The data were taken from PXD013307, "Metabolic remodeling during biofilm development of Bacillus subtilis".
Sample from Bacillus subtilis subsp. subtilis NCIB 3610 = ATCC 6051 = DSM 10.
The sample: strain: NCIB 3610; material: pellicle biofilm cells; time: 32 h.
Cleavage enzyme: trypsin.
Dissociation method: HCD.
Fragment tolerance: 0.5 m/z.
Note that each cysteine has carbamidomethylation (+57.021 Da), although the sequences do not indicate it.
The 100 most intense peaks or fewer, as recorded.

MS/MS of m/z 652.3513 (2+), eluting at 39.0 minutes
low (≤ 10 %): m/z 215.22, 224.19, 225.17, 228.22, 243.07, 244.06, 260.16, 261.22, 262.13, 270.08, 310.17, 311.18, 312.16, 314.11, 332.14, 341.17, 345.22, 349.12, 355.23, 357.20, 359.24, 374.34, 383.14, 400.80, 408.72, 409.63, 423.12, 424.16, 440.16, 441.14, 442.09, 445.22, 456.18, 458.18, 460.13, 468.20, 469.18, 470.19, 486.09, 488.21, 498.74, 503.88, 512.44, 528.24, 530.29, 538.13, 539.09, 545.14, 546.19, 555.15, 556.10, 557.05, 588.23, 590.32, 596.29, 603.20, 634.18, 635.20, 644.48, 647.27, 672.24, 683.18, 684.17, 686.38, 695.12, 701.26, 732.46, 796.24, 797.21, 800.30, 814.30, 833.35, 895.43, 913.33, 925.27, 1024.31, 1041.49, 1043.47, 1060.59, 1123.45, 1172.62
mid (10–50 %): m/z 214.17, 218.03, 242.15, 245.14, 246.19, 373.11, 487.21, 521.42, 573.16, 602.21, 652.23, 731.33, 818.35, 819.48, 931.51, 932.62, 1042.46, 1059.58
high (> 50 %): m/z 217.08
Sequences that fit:
#1 MIQLSEDQIVK (prob. 99%)
Calculated monoisotopic mass: 1302.6853 Da
Intensity explained: 59%
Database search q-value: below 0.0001
Taxon: Bacillus subtilis
Observed mass: 1302.688 Da
Order taken from the database: I9-K11
Peak labels: 359.24 (y3 +IVK), 487.21 (y4 +Q), 602.21 (y5 +D), 731.33 (y6 +E), 818.35 (y7 +S), 931.51 (y8 +L), 1059.58 (y9 +Q), 1172.62 (y10 +I), 245.14 (b2 +MI), 373.11 (b3 +Q), 486.09 (b4 +L), 573.16 (b5 +S), 341.17 (y3-H2O), 470.19 (y4-NH3), 1042.46 (y9-NH3), 521.42 (y9-H2O²⁺), 355.23 (b3-H2O), 468.20 (b4-H2O), 555.15 (b5-H2O), 217.08 (a2), 345.22 (a3), 458.18 (a4), 488.21 (y4 iso1), 603.20 (y5 iso1), 732.46 (y6 iso1), 819.48 (y7 iso1), 932.62 (y8 iso1), 1043.47 (y9-NH3 iso1), 1060.59 (y9 iso1)